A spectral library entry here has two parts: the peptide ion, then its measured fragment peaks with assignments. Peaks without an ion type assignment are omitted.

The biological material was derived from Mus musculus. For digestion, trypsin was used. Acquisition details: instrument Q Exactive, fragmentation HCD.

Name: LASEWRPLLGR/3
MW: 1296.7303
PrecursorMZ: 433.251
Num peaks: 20
112.087 36 imm(R-NH3)
157.133 463 a2
158.092 58 y1-NH3
159.092 101 imm(W)
175.119 261 y1
185.128 194 b2
189.087 59 int SE-CO
215.114 38 y2-NH3
217.082 38 int SE
232.140 35 y2
449.274 603 y7++
504.788 35 y8-H2O++
513.798 79 y8++
548.309 47 y9-H2O++
555.361 293 y5
557.311 999 y9++
583.825 162 y10-H2O++
592.830 932 y10++
694.437 53 y6-NH3
880.516 69 y7-NH3
ID confidence: 99%

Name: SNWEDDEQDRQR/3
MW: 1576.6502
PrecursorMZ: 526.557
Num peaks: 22
102.055 56 imm(E)
159.092 518 imm(W)
174.087 102 a2
175.119 199 y1
185.056 222 b2-NH3
202.082 415 b2
230.143 184 y3++
303.178 74 y2
351.685 115 y5++
371.134 74 b3-NH3
416.207 436 y6++
459.280 150 y3
473.720 465 y7++
520.882 124 parent-NH3+++
522.721 49 y8-NH3++
531.234 791 y8++
586.751 250 y9-H2O++
595.755 711 y9++
679.784 44 y10-H2O++
680.278 54 y10-NH3++
688.795 999 y10++
737.299 116 y11-NH3++
ID confidence: 99%